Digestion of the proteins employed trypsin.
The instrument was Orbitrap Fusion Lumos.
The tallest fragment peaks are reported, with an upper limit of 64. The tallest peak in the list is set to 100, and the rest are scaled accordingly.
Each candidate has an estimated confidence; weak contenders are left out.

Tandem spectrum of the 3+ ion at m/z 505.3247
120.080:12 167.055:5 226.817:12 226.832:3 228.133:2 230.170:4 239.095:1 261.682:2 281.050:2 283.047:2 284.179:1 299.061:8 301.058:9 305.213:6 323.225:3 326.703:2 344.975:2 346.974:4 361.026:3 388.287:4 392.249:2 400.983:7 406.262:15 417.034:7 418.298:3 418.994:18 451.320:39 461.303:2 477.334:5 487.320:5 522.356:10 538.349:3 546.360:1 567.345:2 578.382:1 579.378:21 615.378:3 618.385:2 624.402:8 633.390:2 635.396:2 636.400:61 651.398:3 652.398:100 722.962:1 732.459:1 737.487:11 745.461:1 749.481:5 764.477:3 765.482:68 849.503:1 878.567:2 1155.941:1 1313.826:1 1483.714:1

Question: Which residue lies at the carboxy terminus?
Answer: K = lysine.

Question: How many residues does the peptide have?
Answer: Its length is 9 residues.

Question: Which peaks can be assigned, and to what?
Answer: 120.08 -> imm. F | 228.13 -> internal-IGG | 261.68 -> y2(2+) | 305.21 -> intact tag | 406.26 -> b1 | 451.32 -> y1 | 477.33 -> a2 | 487.32 -> b2-H2O | 522.36 -> y2 | 579.38 -> y3 | 618.39 -> y4-H2O | 624.40 -> a3 | 636.40 -> y4 | 652.40 -> b3 | 732.46 -> y5-NH3 | 737.49 -> a4 | 749.48 -> y5 | 765.48 -> b4 | 878.57 -> b5

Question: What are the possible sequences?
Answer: (+304.21)-TVFLIGGAK(+304.21)
Match probability: 0.99

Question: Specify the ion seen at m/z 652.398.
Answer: You are looking at b3 at m/z 652.398, which corresponds to the first 3 residues (TVF), charge 1+.

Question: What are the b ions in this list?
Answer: b1, b3, b4 and b5.